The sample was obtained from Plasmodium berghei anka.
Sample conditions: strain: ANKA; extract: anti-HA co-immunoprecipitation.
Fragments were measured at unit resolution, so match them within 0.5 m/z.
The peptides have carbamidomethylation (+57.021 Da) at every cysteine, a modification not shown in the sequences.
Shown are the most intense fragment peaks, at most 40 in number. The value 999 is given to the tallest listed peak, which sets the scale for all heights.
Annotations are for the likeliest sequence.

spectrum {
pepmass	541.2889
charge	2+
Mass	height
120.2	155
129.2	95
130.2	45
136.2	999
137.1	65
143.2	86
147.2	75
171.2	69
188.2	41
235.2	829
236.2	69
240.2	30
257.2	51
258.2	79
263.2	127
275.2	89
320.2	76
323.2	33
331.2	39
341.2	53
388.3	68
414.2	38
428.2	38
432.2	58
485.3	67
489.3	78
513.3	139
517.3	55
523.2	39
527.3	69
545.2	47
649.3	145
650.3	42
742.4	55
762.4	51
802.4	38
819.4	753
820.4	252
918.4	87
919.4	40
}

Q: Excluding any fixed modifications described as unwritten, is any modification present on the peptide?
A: No reportable modification.

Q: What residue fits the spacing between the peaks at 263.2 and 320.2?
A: Spacing 57.0 -> glycine (G), residue mass 57.0.

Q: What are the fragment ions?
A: 129.2 y1-18, 147.2 y1, 235.2 a2, 257.2 y2-18, 258.2 y2-17, 263.2 b2, 275.2 y2, 320.2 b3, 388.3 y3, 489.3 y4, 649.3 y5, 650.3 y5 iso1, 762.4 y6, 802.4 y7-17, 819.4 y7, 820.4 y7 iso1, 918.4 y8 or b8-17

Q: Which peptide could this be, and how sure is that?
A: YVGLCTLQK 0.99

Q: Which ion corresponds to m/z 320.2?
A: m/z 320.2 corresponds to b3, i.e. the first 3 residues (YVG), charge 1+.

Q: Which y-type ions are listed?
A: y1, y2, y3, y4, y5, y6 and y7.